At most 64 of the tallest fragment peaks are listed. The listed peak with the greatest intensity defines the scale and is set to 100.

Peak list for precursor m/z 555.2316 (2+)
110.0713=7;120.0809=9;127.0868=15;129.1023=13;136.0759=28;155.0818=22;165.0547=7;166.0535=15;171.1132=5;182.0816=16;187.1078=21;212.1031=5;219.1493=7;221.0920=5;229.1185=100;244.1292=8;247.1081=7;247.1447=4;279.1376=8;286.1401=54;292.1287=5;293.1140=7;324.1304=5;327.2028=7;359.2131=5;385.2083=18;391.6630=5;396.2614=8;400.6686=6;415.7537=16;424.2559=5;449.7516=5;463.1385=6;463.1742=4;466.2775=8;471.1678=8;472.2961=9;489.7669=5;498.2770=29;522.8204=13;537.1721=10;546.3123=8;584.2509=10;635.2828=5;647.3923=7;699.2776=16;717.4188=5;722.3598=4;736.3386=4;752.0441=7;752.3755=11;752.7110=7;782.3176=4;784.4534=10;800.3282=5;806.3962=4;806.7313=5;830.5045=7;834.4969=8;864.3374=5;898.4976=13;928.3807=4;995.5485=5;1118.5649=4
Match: DAHM(+15.99)LDTQY
Estimated probability: 0.99
PTMs: oxidation on M4; Molecular formula: C46H68N12O18S; Mass error: -0.8 ppm; Intensity explained: 19%; Bond coverage: 6 of 8; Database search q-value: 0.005; From protein: 3'-5' exoribonuclease HELZ2 (HELZ2, Q9BYK8); Location: 2664-2672; Taxon: Homo sapiens; Stretches of unproven order: D1-H3
Assignments:
110.0713=7 = imm(H);120.0809=9 = ?;127.0868=15 = ?;129.1023=13 = ?;136.0759=28 = imm(Y);155.0818=22 = ?;165.0547=7 = ?;166.0535=15 = ?;171.1132=5 = ?;182.0816=16 = y(1);187.1078=21 = ?;212.1031=5 = ?;219.1493=7 = ?;221.0920=5 = ?;229.1185=100 = ?;244.1292=8 = ?;247.1081=7 = ?;247.1447=4 = ?;279.1376=8 = ?;286.1401=54 = ?;292.1287=5 = y(2)-H2O;293.1140=7 = y(2)-NH3;324.1304=5 = b(3);327.2028=7 = ?;359.2131=5 = ?;385.2083=18 = ?;391.6630=5 = b(7)-H2O 2+;396.2614=8 = ?;400.6686=6 = b(7) 2+;415.7537=16 = ?;424.2559=5 = ?;449.7516=5 = ?;463.1385=6 = ?;463.1742=4 = ?;466.2775=8 = ?;471.1678=8 = b(4);472.2961=9 = ?;489.7669=5 = ?;498.2770=29 = ?;522.8204=13 = ?;537.1721=10 = ?;546.3123=8 = ?;584.2509=10 = b(5);635.2828=5 = b(6)-CH4SO;647.3923=7 = ?;699.2776=16 = b(6);717.4188=5 = ?;722.3598=4 = ?;736.3386=4 = ?;752.0441=7 = ?;752.3755=11 = ?;752.7110=7 = ?;782.3176=4 = b(7)-H2O;784.4534=10 = ?;800.3282=5 = b(7);806.3962=4 = ?;806.7313=5 = ?;830.5045=7 = ?;834.4969=8 = ?;864.3374=5 = ?;898.4976=13 = ?;928.3807=4 = b(8);995.5485=5 = ?;1118.5649=4 = ?
Likely co-fragmented peptide: LPNHRVLIM(+15.99) (2+), giving y(1) 166.0535, y(2) 279.1376, y(5) 647.3923, b(6) 717.4188, y(6) 784.4534, b(7) 830.5045, y(7) 898.4976, y(8) 995.5485

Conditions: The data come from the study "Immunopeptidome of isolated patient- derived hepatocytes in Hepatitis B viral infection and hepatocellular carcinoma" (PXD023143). The sample originates from Homo sapiens. Sample conditions: extract: HLA-I bound peptides (immunoprecipitation). Sample preparation did not include digestion with a protease. Acquisition: HCD on Orbitrap Fusion Lumos.